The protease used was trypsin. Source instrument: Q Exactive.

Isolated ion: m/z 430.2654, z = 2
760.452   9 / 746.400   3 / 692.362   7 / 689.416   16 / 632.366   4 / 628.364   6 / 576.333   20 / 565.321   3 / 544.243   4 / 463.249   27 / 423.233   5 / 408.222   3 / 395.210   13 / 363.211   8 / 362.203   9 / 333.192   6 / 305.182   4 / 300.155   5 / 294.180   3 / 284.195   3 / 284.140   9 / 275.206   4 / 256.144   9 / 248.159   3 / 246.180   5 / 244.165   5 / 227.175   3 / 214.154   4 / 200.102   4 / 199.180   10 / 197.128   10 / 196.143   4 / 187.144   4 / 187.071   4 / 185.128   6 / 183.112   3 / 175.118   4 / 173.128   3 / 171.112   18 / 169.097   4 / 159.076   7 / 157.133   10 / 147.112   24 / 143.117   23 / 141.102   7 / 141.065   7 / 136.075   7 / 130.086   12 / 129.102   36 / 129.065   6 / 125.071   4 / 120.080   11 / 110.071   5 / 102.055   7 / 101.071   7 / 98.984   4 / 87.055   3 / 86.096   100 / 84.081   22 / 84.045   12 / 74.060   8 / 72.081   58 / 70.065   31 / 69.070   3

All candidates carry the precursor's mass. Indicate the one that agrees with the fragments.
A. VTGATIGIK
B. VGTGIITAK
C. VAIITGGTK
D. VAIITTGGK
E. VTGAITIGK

Best fit: C
Matched b and y ions stand at 2 for A, 2 for B, 10 for C, 8 for D and 2 for E.

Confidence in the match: firm, 99%
Interpreted peaks: 72.081 is imm V, 74.060 is imm T, 84.081 is imm K-NH3, 86.096 is imm L/I, 129.102 is y1-H2O, 130.086 is y1-NH3, 141.065 is int(TG-H2O), 143.117 is a2, 147.112 is y1, 157.133 is int(AI-CO), 159.076 is int(TG), 171.112 is b2, 185.128 is int(AI), 199.180 is int(II-CO), 227.175 is int(II), 248.159 is y2, 284.195 is b3, 305.182 is y3, 362.203 is y4, 463.249 is y5, 576.333 is y6, 689.416 is y7, 760.452 is y8